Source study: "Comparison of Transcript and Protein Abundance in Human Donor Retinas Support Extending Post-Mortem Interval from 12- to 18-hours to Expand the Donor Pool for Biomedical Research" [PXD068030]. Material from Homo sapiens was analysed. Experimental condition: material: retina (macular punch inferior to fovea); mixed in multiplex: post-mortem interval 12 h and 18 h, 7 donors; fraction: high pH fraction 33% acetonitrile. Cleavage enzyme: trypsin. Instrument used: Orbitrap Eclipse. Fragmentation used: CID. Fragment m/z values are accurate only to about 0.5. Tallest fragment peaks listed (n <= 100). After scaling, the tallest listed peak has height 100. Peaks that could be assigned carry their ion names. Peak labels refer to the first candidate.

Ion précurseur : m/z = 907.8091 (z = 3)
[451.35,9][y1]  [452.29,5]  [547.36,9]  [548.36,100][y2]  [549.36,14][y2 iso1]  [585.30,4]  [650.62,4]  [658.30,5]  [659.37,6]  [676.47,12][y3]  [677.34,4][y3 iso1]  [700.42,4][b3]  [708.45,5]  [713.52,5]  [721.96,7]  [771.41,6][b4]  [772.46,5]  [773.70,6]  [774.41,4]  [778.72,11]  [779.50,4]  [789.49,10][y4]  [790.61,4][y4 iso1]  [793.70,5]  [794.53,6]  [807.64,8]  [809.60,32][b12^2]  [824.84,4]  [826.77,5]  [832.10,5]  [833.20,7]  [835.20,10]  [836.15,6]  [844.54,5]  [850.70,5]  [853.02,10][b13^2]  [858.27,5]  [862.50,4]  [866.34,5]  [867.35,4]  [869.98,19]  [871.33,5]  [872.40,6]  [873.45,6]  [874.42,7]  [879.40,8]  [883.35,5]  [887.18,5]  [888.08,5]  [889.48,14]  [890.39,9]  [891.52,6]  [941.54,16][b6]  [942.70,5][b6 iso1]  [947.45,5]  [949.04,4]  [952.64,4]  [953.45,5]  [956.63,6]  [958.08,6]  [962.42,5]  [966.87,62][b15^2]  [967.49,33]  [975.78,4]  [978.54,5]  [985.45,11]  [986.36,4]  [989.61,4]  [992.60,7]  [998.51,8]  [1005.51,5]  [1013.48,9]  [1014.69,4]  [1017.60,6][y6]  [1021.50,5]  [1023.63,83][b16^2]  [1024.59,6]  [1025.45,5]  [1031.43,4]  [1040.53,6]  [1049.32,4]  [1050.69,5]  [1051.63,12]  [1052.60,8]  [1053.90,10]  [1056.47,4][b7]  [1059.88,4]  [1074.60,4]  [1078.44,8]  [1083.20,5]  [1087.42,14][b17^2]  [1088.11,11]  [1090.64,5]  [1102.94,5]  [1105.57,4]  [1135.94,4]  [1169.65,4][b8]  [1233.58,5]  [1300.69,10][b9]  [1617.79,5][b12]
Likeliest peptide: (+304.21)-M(+15.99)FTAGIDLMDMASDILQPK(+304.21) (99%)
Monoisotopic mass: 2720.4084 Da | Error: -1.1 ppm | Backbone bonds with an ion: 12 of 18 | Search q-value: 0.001 | Source protein: Delta(3,5)-Delta(2,4)-dienoyl-CoA isomerase, mitochondrial (ECH1, Q13011)